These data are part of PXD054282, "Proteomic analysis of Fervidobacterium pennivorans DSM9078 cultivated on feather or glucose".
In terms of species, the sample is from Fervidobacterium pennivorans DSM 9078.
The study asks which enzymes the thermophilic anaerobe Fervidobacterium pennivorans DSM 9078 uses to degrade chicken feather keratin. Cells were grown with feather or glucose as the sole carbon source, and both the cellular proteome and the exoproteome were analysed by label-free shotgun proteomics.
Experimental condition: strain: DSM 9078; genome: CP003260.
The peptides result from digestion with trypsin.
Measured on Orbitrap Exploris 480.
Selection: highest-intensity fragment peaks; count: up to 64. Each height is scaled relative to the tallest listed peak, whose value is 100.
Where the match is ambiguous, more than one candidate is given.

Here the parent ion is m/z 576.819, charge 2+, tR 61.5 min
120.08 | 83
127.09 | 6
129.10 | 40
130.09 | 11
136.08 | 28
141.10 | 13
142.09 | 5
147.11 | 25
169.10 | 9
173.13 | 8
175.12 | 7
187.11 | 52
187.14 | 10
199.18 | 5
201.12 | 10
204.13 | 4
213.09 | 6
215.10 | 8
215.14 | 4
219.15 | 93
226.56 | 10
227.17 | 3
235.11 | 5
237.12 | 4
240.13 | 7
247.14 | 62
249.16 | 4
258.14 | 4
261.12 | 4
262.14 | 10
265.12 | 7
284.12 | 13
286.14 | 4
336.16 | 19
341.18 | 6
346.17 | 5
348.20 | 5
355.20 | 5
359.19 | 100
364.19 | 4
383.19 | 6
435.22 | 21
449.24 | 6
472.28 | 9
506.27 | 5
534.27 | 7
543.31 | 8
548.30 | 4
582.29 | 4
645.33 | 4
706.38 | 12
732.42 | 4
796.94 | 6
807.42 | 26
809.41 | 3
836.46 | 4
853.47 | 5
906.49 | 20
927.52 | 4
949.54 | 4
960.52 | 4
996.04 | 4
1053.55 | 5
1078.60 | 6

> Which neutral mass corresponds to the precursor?
1151.623 Da, calculated as (m/z − 1.00728) × 2.

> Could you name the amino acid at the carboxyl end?
Lysine [K].

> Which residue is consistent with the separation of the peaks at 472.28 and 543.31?
Gap 71.03: alanine (A), residue mass 71.04.

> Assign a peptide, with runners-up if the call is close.
VFVTYAIPDK
Posterior probability: 99%
Competing matches: none found

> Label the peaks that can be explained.
- Imm-F, 120.08
- y1-H2O, 129.10
- y1-NH3, 130.09
- Imm-Y, 136.08
- y1, 147.11
- VT-CO internal, 173.13
- VT internal, 201.12
- PD internal, 213.09
- a2, 219.15
- YA internal, 235.11
- TY-CO internal, 237.12
- b2, 247.14
- y2, 262.14
- TY internal, 265.12
- TYA internal, 336.16
- y3-H2O, 341.18
- y3, 359.19
- VTY internal, 364.19
- VTYA internal, 435.22
- TYAI internal, 449.24
- y4, 472.28
- y5, 543.31
- y6, 706.38
- y7, 807.42
- y8, 906.49
- y9, 1053.55

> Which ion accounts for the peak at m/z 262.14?
For m/z 262.14, the assignment is y2: the last 2 residues (DK), charge 1+.

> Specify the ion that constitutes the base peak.
You are looking at y3 at m/z 359.19, which corresponds to the last 3 residues (PDK), charge 1+.